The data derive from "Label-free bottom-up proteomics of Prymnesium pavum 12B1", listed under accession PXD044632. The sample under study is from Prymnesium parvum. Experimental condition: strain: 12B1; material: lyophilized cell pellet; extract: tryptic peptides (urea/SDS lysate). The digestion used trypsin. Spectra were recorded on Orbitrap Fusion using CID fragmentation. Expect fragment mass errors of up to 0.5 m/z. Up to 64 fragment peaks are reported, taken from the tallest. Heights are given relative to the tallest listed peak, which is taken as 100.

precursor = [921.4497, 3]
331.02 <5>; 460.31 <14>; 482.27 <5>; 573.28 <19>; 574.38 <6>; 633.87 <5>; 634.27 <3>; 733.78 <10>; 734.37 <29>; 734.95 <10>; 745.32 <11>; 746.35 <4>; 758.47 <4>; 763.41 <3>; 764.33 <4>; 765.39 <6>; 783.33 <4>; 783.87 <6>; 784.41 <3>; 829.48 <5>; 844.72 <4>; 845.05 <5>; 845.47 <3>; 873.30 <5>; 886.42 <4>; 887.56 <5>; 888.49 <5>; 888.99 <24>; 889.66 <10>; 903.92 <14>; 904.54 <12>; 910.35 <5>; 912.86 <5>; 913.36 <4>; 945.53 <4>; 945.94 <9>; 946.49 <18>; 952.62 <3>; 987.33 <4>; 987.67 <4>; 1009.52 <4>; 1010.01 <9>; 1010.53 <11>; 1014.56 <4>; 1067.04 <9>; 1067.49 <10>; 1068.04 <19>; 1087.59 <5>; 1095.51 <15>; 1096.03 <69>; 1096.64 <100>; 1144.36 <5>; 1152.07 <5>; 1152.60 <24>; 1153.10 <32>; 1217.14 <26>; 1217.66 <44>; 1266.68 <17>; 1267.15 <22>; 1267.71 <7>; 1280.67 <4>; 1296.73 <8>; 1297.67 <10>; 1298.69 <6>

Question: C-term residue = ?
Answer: It is lysine (K).

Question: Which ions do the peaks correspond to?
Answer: y(22)²⁺ = 1096.03, y(15)²⁺ = 734.37, b(5) = 573.28, y(13) = 1266.68, b(4) = 460.31, b(7) = 745.32, y(20)²⁺ = 1010.01, y(19)²⁺ = 945.94, y(21)²⁺ = 1067.04, b(12) = 1296.73, b(5) 13C = 574.38, y(18)²⁺ = 888.49, b(3) = 331.02, y(9) = 829.48, y(23)²⁺ = 1152.07, b(8) = 873.30, y(13)²⁺ = 633.87, b(7) 13C = 746.35, y(10) = 886.42, y(11) = 1014.56, y(8) = 758.47, b(9) = 987.33

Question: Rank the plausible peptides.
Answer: AC[Carbamidomethyl]VELGDQNPIVSIHDQGAGGNGNVLK
Est. probability: 99%

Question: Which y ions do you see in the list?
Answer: y8, y9, y10, y11, y13, y15, y18, y19, y20, y21, y22 and y23.

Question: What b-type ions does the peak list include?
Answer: b3, b4, b5, b7, b8, b9 and b12.

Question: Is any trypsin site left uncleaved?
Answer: The peptide contains none.